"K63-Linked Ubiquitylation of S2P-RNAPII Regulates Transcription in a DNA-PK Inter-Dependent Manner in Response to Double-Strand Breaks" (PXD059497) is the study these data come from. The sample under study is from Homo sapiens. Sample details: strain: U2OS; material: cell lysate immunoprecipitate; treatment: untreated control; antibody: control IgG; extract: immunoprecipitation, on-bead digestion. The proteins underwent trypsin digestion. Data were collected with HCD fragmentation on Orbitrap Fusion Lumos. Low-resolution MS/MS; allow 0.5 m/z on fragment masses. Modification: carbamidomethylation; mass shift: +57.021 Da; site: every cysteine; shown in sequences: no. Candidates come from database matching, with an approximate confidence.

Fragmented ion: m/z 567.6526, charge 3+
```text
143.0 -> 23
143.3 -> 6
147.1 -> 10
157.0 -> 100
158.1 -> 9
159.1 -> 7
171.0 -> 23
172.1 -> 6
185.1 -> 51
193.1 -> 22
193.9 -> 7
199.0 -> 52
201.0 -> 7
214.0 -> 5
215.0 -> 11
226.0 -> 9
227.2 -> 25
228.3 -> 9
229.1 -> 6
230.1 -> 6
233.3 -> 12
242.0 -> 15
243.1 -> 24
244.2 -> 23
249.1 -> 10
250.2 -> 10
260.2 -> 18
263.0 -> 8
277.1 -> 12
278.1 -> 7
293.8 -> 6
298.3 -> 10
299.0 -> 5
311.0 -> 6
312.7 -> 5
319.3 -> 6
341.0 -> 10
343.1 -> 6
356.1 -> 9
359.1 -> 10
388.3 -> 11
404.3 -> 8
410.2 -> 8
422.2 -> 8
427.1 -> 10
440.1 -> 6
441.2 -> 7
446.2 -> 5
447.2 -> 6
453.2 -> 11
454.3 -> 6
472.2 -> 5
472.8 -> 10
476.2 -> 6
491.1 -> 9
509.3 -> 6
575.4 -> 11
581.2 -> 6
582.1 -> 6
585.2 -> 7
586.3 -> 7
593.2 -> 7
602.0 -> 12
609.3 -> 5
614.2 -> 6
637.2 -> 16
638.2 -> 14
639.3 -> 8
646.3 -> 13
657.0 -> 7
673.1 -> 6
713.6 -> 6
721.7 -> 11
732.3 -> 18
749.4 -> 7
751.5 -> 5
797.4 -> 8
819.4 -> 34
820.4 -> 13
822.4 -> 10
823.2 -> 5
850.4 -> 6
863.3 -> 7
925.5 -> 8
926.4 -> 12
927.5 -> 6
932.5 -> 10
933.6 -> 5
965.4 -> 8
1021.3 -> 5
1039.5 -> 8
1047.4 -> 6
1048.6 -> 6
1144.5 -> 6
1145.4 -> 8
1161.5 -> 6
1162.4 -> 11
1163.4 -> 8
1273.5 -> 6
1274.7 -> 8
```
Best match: AILLENDLSTENKLK
Assignment confidence: secure
Competing matches: -
Precursor error: +0.2 ppm | Share of listed intensity explained: 30% | Bond coverage: 9 of 14 | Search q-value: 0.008 | Species: Homo sapiens | Order not shown by the fragments: A1-I2, L4-E5, N6-D7, T10-N12
Interpreted peaks:
147.1,y1
157.0,a2
185.1,b2
243.1,y2-NH3
260.2,y2
298.3,b3
388.3,y3
410.2,y7 2+
581.2,y10 2+
721.7,b13 2+
732.3,y6
819.4,y7
820.4,y7 isotope
932.5,y8
933.6,y8 isotope
1161.5,y10